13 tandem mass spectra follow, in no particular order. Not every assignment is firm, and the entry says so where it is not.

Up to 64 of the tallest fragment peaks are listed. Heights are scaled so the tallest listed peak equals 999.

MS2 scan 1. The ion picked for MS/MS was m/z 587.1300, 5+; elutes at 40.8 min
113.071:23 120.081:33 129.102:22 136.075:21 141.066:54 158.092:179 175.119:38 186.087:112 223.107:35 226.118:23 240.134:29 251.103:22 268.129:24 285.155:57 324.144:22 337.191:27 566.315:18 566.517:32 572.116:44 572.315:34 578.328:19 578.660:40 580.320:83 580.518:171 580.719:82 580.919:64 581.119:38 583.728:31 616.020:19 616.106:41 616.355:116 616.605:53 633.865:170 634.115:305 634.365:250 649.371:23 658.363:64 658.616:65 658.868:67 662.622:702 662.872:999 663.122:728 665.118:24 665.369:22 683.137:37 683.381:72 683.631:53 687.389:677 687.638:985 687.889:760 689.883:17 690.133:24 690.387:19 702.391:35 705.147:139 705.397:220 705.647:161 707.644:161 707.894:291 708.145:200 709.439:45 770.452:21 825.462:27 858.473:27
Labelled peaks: 175.119 [y1+], 770.452 [y7+], 578.328 [y15+++], 616.020 [y16+++], 186.087 [b2+], 285.155 [b3+], 858.473 [b23+++], 268.129 [b3-NH3+], 158.092 [a2+], 583.728 [p-NH3^5], 120.081 [imm F]
Possible identities:
1. NAVDAFRVNVIHARQQVRSPVTNIAR | 0.90

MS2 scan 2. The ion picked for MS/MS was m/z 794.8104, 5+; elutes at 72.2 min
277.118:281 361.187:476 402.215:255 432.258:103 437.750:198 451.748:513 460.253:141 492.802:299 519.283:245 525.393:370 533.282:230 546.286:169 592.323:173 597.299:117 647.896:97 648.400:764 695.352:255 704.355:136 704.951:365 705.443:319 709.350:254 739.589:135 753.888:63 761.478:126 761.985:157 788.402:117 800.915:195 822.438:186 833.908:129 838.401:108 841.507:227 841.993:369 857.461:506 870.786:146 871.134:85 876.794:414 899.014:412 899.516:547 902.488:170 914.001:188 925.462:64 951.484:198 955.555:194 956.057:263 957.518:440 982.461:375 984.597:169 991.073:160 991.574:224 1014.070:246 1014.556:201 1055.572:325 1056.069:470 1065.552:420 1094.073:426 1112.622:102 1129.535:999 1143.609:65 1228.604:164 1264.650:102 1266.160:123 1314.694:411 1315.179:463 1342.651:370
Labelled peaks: 984.597 [y8+], 492.802 [y8++], 800.915 [y13++], 857.461 [y14++], 914.001 [y15++], 957.518 [y16++], 1094.073 [y18++], 1143.609 [y19++], 1266.160 [y22++], 1314.694 [y23++], 876.794 [y23+++], 739.589 [y32^5], 277.118 [b2+], 1342.651 [b11+], 592.323 [internal PPLFH]
Possible identities:
1. FEPPLFHPN[Deamidated]VYPSGTVC[Carbamidomethyl]LSILEEDKDWRPAITIK | 0.65
2. FEPPLFHPNVYPSGTVC[Carbamidomethyl]LSILEEDKDWRPAITIK via the M+1 peak | 0.20
Either deamidation, or the instrument picked a heavier isotope.

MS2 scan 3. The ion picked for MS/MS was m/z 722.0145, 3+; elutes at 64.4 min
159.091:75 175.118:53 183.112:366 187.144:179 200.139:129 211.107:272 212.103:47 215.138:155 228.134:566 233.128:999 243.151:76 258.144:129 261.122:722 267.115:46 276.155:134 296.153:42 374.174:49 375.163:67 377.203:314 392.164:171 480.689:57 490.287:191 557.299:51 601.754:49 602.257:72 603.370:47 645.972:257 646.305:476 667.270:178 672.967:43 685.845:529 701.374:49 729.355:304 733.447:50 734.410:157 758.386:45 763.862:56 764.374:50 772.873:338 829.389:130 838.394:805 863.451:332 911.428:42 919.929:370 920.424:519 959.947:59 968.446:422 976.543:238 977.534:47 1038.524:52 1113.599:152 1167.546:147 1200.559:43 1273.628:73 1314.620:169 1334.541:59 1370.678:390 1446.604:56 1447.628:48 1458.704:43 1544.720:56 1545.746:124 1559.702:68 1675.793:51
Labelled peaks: 276.155 [y2+], 377.203 [y3+], 490.287 [y4+], 603.370 [y5+], 734.410 [y6+], 863.451 [y7+], 976.543 [y8+], 1113.599 [y9+], 557.299 [y9++], 1273.628 [y10+], 1370.678 [y11+], 685.845 [y11++], 729.355 [y12++], 1544.720 [y13+], 772.873 [y13++], 1675.793 [y14+], 838.394 [y14++], 919.929 [y15++], 968.446 [y16++], 645.972 [y16+++], 228.134 [b2+], 258.144 [y2-H2O+], 763.862 [y13-H2O++], 829.389 [y14-H2O++], 959.947 [y16-NH3++], 211.107 [b2-NH3+], 602.257 [b5-NH3+], 200.139 [a2+], 187.144 [internal LT-CO], 212.103 [internal NP], 215.138 [internal LT], 233.128 [internal PY-CO], 261.122 [internal PY], 374.174 [internal IEM], 375.163 [internal NPY], 392.164 [internal PYM], 646.305 [y16+++ 13C], 920.424 [y15++ 13C]
Possible identities:
1. INPYMSSPC[Carbamidomethyl]HIEMILTEK via the M+1 peak | 0.90

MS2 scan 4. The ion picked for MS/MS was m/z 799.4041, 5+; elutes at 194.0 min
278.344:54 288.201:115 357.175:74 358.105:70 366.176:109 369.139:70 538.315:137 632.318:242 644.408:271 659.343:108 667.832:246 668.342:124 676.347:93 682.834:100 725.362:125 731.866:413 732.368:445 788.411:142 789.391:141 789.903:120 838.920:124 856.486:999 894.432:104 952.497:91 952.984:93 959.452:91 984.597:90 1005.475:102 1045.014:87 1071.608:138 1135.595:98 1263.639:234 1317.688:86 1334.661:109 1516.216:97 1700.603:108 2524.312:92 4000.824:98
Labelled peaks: 288.201 [y2+], 644.408 [y6+], 856.486 [y8+], 984.597 [y9+], 1071.608 [y10+], 1317.688 [y12+], 659.343 [y12++], 789.391 [y14++], 838.920 [y15++], 952.497 [y17++], 366.176 [b3+], 1135.595 [b9+], 1263.639 [b10+], 632.318 [b10++], 1334.661 [b11+], 667.832 [b11++], 731.866 [b12++], 788.411 [b13++], 1045.014 [b17++], 894.432 [y16-NH3++], 1005.475 [b8-NH3+], 357.175 [internal QVE], 732.368 [b12++ 13C]
Possible identities:
1. VHEEEIRELQAQLQEQQVQVEMDMSKPDLTAALR via the M+1 peak | 0.90

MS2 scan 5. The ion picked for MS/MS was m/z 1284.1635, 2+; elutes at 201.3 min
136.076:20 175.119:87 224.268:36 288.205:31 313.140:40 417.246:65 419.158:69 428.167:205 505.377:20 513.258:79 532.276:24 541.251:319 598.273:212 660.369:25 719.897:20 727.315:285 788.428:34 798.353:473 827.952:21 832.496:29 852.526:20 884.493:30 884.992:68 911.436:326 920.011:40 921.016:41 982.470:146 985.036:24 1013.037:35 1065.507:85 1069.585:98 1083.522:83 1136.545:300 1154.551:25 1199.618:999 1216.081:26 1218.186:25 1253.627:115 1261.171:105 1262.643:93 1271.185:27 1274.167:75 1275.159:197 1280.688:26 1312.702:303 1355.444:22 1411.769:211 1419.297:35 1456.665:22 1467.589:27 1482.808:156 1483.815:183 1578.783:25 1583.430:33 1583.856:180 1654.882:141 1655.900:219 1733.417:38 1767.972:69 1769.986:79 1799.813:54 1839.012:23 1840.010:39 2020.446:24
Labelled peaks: 175.119 [y1+], 288.205 [y2+], 417.246 [y3+], 532.276 [y4+], 660.369 [y5+], 788.428 [y6+], 1199.618 [y9+], 1312.702 [y10+], 1411.769 [y11+], 1482.808 [y12+], 1583.856 [y13+], 1654.882 [y14+], 827.952 [y14++], 1767.972 [y15+], 884.493 [y15++], 1839.012 [y16+], 920.011 [y16++], 1013.037 [y18++], 1069.585 [y19++], 1275.159 [p-NH3++], 884.992 [y15++ 13C], 1483.815 [y12+ 13C], 1655.900 [y14+ 13C], 1840.010 [y16+ 13C]
Possible identities:
1. EIADLGEALATAVIPQWQKDELR via the M+1 peak | 0.90

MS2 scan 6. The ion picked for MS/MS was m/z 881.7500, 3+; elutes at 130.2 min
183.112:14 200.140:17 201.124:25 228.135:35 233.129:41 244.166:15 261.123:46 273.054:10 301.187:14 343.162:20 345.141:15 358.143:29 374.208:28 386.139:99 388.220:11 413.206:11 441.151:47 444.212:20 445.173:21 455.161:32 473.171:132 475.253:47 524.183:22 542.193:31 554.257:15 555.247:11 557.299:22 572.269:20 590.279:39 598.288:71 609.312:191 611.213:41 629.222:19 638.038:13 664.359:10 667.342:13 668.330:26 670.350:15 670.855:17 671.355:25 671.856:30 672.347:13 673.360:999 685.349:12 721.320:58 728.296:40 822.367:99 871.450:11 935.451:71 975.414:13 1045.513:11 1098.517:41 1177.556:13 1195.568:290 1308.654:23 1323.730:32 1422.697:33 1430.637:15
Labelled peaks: 244.166 [y2+], 301.187 [y3+], 388.220 [y4+], 475.253 [y5+], 590.279 [y6+], 721.320 [y7+], 822.367 [y8+], 935.451 [y9+], 1098.517 [y10+], 1195.568 [y11+], 598.288 [y11++], 1308.654 [y12+], 1422.697 [y13+], 572.269 [y6-H2O+], 1177.556 [y11-H2O+], 975.414 [b9-NH3+], 1430.637 [b13-NH3+], 343.162 [internal DIN], 345.141 [internal QTD], 374.208 [internal LPY], 444.212 [internal VQTD]
Possible identities:
1. C[Carbamidomethyl]ELSSSVQTDINLPYLTMDSSGPK via the M+1 peak | 0.90

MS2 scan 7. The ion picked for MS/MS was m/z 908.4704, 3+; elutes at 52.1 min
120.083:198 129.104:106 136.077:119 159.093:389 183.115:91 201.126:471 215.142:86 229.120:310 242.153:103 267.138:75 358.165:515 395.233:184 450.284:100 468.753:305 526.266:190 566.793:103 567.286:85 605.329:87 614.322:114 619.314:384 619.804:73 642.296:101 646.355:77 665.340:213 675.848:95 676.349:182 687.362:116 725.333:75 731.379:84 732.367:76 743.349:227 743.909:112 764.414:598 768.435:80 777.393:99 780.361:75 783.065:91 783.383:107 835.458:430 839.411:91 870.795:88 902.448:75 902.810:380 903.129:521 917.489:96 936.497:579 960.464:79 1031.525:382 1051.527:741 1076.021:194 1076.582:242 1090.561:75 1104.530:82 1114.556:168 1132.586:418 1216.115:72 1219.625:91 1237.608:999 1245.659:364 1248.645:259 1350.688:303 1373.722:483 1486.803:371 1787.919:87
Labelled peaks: 450.284 [y3+], 764.414 [y6+], 835.458 [y7+], 936.497 [y8+], 468.753 [y8++], 1051.527 [y9+], 526.266 [y9++], 1237.608 [y10+], 619.314 [y10++], 1350.688 [y11+], 675.848 [y11++], 1076.582 [y18++], 229.120 [b2+], 358.165 [b3+], 1031.525 [b9+], 1132.586 [b10+], 566.793 [b10++], 1245.659 [b11+], 1373.722 [b12+], 687.362 [b12++], 1486.803 [b13+], 743.909 [b13++], 1787.919 [b15+], 129.104 [y1-H2O+], 1114.556 [b10-H2O+], 614.322 [b11-H2O++], 201.126 [a2+], 215.142 [internal TL], 242.153 [internal LQ], 120.083 [imm F], 159.093 [imm W]
Possible identities:
1. DLEVDGRFVTLQIWDTAGQERFK | 0.99

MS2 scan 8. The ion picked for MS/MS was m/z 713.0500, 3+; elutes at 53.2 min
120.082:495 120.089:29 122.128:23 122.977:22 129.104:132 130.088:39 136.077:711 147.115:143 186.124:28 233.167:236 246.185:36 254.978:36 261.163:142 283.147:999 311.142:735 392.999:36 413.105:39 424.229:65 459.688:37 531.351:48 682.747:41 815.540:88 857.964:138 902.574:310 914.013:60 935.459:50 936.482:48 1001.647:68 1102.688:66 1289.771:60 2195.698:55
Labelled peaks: 147.115 [y1+], 531.351 [y5+], 815.540 [y8+], 902.574 [y9+], 1001.647 [y10+], 1102.688 [y11+], 914.013 [y17++], 311.142 [b2+], 424.229 [b3+], 129.104 [y1-H2O+], 130.088 [y1-NH3+], 283.147 [a2+], 186.124 [internal GK], 233.167 [internal FL-CO], 261.163 [internal FL], 120.082 [imm F], 136.077 [imm Y]
Possible identities:
1. YFLFYDGETVSGKVSLALK | 0.90

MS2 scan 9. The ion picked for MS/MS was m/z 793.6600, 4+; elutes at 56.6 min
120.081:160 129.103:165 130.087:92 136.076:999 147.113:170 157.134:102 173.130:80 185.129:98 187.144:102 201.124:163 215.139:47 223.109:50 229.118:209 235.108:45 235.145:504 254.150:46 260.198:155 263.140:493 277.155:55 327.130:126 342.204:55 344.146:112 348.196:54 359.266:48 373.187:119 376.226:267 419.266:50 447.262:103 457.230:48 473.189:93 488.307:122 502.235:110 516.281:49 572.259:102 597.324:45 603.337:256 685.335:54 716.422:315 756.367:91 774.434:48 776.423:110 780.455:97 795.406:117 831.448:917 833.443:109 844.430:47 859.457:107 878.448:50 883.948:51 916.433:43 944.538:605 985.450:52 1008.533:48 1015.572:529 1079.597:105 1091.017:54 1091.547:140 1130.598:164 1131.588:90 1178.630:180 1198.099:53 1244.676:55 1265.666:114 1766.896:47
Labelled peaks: 147.113 [y1+], 260.198 [y2+], 359.266 [y3+], 488.307 [y4+], 603.337 [y5+], 716.422 [y6+], 831.448 [y7+], 944.538 [y8+], 1015.572 [y9+], 1178.630 [y10+], 1265.666 [y11+], 1766.896 [y15+], 883.948 [y15++], 1091.547 [y19++], 263.140 [b2+], 376.226 [b3+], 447.262 [b4+], 776.423 [b7+], 129.103 [y1-H2O+], 130.087 [y1-NH3+], 516.281 [b5-H2O+], 859.457 [b8-H2O+], 235.145 [a2+], 419.266 [a4+], 157.134 [internal LA-CO], 173.130 [internal SL-CO], 185.129 [internal LA], 187.144 [internal TL-CO], 201.124 [internal SL], 215.139 [internal TL], 229.118 [internal LD], 235.108 [internal YA], 277.155 [internal YL], 342.204 [internal LDL], 344.146 [internal LDN[Deamidated]], 348.196 [internal YLA], 373.187 [internal PFQ], 457.230 [internal LDLD], 473.189 [internal DLDE], 502.235 [internal PFQE], 120.081 [imm F], 136.076 [imm Y]
Possible identities:
1. VYLASLETLDN[Deamidated]GKPFQESYALDLDEVIK | 0.80
2. VYLASLETLDNGKPFQESYALDLDEVIK via the M+1 peak | 0.15
Either deamidation, or the instrument picked a heavier isotope.

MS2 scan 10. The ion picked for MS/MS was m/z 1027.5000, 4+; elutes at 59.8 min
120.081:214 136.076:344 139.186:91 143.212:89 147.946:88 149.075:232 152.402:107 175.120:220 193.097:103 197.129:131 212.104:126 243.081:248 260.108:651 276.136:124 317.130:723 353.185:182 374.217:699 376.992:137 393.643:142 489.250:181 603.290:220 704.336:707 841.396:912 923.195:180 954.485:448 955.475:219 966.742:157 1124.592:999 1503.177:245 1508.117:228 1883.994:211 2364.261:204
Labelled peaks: 175.120 [y1+], 374.217 [y3+], 489.250 [y4+], 603.290 [y5+], 704.336 [y6+], 841.396 [y7+], 954.485 [y8+], 1124.592 [y10+], 260.108 [b2+], 317.130 [b3+], 243.081 [b2-NH3+], 955.475 [b17-H2O++], 276.136 [internal FQ], 120.081 [imm F], 136.076 [imm Y]
Possible identities:
1. MQGLAYNTGVKEILN[Deamidated]FFQGYQYATEDGLIHTNDQAR | 0.25
2. MQGLAYN[Deamidated]TGVKEILNFFQGYQYATEDGLIHTNDQAR | 0.20
3. MQGLAYNTGVKEILNFFQGYQYATEDGLIHTNDQAR via the M+1 peak | 0.20
4. MQGLAYNTGVKEILNFFQGYQ[Deamidated]YATEDGLIHTNDQAR | 0.15

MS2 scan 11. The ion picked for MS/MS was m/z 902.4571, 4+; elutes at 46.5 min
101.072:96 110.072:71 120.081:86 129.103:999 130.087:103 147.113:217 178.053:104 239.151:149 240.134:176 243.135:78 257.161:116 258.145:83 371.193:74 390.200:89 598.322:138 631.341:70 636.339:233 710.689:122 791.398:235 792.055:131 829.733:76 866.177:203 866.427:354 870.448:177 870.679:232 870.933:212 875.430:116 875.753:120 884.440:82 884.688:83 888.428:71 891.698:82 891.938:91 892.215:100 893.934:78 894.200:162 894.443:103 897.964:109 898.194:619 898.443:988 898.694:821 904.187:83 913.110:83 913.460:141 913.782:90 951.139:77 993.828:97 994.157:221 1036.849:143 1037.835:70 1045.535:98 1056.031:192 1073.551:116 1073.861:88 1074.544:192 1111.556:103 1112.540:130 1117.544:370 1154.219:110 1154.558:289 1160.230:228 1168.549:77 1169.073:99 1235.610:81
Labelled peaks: 147.113 [y1+], 390.200 [y3+], 631.341 [y5+], 636.339 [y10++], 710.689 [y17+++], 791.398 [y19+++], 829.733 [y20+++], 875.430 [y21+++], 913.110 [y22+++], 993.828 [y24+++], 1036.849 [y25+++], 1074.544 [y26+++], 1117.544 [y27+++], 1160.230 [y28+++], 257.161 [b2+], 870.448 [b7+], 1235.610 [b10+], 1168.549 [b19++], 1154.219 [b28+++], 129.103 [y1-H2O+], 130.087 [y1-NH3+], 258.145 [y2-H2O+], 239.151 [b2-H2O+], 240.134 [b2-NH3+], 897.964 [p-H2O++++], 898.194 [p-NH3++++], 371.193 [internal QEL], 101.072 [imm Q], 110.072 [imm H], 898.443 [p-NH3++++ 13C], 898.694 [p-NH3++++ 13C2], 994.157 [y24+++ 13C], 1154.558 [b28+++ 13C]
Possible identities:
1. KQELEEILHDLESRVEEEEERNQILQNEK | 0.99

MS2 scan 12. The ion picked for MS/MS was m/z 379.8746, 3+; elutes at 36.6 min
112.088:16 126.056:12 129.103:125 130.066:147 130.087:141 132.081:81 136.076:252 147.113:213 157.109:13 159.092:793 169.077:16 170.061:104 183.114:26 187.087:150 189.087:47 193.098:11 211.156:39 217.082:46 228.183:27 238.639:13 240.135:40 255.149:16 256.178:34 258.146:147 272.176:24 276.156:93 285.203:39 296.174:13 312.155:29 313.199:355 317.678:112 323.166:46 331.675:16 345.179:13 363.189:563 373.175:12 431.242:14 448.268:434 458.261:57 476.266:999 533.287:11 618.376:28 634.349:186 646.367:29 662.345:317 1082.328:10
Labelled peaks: 147.113 [y1+], 276.156 [y2+], 363.189 [y3+], 238.639 [y4++], 256.178 [b2+], 313.199 [b3+], 476.266 [b4+], 662.345 [b5+], 331.675 [b5++], 129.103 [y1-H2O+], 130.087 [y1-NH3+], 258.146 [y2-H2O+], 345.179 [y3-H2O+], 458.261 [y4-H2O+], 296.174 [b3-NH3+], 323.166 [b5-NH3++], 228.183 [a2+], 285.203 [a3+], 448.268 [a4+], 634.349 [a5+], 189.087 [internal SE-CO], 217.082 [internal SE], 112.088 [imm R-NH3], 136.076 [imm Y], 159.092 [imm W]
Possible identities:
1. RVGYWLSEK | 0.99

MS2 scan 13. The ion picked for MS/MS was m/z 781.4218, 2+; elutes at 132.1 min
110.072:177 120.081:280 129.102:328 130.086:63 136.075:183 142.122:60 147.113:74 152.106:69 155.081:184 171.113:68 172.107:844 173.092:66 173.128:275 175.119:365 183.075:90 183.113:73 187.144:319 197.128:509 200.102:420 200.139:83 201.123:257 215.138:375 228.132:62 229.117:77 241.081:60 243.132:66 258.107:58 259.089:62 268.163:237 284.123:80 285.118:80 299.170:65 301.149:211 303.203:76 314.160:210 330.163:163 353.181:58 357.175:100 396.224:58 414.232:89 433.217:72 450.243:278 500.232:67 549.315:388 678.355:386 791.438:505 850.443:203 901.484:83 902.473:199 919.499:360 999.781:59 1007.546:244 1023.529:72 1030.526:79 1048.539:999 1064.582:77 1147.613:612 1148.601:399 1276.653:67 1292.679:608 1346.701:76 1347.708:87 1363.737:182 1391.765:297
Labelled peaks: 175.119 [y1+], 450.243 [y3+], 549.315 [y4+], 678.355 [y5+], 791.438 [y6+], 396.224 [y6++], 919.499 [y7+], 1048.539 [y8+], 1147.613 [y9+], 1346.701 [y11+], 215.138 [b2+], 414.232 [b4+], 433.217 [y3-NH3+], 901.484 [y7-H2O+], 902.473 [y7-NH3+], 1030.526 [y8-H2O+], 197.128 [b2-H2O+], 268.163 [b3-H2O+], 187.144 [a2+], 155.081 [internal TA-H2O], 172.107 [internal AQ-CO], 173.092 [internal TA], 200.102 [internal AQ], 200.139 [internal QV-CO], 201.123 [internal VE-CO], 228.132 [internal QV], 229.117 [internal VE], 243.132 [internal LE], 258.107 [internal EQ], 299.170 [internal AQV], 301.149 [internal TAQ], 357.175 [internal QVE], 500.232 [internal EQLE], 120.081 [imm F], 1347.708 [y11+ 13C]
Possible identities:
1. LTAQVEQLEVFQR via the M+1 peak | 0.90

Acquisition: Species: Homo sapiens. Digested with trypsin. Fragmentation type: HCD.